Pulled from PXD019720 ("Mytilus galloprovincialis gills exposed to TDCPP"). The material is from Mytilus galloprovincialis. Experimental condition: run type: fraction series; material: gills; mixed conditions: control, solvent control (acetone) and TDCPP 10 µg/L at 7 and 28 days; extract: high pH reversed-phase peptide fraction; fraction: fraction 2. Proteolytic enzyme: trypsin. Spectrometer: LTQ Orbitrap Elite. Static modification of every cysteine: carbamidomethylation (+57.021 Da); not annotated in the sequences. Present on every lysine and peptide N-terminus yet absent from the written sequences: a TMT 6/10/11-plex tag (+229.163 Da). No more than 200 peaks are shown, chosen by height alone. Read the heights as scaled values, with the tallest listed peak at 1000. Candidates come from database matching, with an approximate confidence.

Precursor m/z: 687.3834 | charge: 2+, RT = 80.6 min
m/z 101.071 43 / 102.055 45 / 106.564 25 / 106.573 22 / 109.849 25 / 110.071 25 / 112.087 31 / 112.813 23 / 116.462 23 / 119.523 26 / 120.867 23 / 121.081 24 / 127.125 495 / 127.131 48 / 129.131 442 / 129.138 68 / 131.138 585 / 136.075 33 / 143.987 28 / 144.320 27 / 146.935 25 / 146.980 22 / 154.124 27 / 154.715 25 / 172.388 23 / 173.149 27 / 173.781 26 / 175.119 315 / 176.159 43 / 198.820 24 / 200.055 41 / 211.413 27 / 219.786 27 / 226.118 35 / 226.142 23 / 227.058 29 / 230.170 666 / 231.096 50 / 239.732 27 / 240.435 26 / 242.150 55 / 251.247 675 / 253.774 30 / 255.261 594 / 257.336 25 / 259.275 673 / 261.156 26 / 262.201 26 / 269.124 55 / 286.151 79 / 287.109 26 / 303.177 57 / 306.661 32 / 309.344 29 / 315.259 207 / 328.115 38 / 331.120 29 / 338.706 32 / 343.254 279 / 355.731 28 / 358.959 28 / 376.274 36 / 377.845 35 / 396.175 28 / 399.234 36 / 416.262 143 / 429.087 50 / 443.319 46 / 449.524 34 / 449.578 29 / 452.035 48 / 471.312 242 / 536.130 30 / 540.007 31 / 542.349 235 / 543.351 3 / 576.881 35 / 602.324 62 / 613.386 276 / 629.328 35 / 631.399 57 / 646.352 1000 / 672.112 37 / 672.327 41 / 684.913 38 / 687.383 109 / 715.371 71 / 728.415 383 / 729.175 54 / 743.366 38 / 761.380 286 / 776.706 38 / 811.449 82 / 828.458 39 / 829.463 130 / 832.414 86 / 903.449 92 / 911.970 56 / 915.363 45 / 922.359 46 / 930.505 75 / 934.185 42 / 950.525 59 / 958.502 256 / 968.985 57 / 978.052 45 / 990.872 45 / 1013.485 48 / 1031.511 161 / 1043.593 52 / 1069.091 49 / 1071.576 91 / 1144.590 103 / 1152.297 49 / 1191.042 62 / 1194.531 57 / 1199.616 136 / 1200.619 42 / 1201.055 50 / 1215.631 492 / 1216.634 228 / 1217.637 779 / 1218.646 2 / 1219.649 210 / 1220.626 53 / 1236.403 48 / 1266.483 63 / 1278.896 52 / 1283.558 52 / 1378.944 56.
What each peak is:
| m/z | ion |
|---|---|
| 101.071 | immonium Q |
| 102.055 | immonium E |
| 112.087 | immonium R-17 |
| 127.125 | reporter |
| 127.131 | reporter |
| 129.131 | reporter |
| 129.138 | reporter |
| 131.138 | reporter |
| 175.119 | y1 |
| 230.170 | tag ion |
| 286.151 | y2-17 |
| 303.177 | y2 |
| 315.259 | a1 |
| 343.254 | b1 |
| 399.234 | y3-17 |
| 416.262 | y3 |
| 443.319 | a2 |
| 471.312 | b2 |
| 542.349 | b3 |
| 543.351 | b3 iso1 |
| 613.386 | b4 |
| 629.328 | y5-17 |
| 646.352 | y5 |
| 687.383 | prec^2 |
| 728.415 | b5 |
| 743.366 | y6-18 |
| 761.380 | y6 |
| 811.449 | b6-18 |
| 829.463 | b6 |
| 832.414 | y7 |
| 903.449 | y8 |
| 930.505 | a7 |
| 958.502 | b7 |
| 1031.511 | y9 |
Interpretation: LQAAN[Deamidated]TELQR (secure, 99%)
Modifications: deamidation on N5
Molecular formula: C55[13C]4H101N16[15N]O20
Monoisotopic mass: 1372.7513 Da
Precursor error: +0.7 ppm
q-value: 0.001
Precursor neutral mass: 1372.752 Da
Order not shown by the fragments: none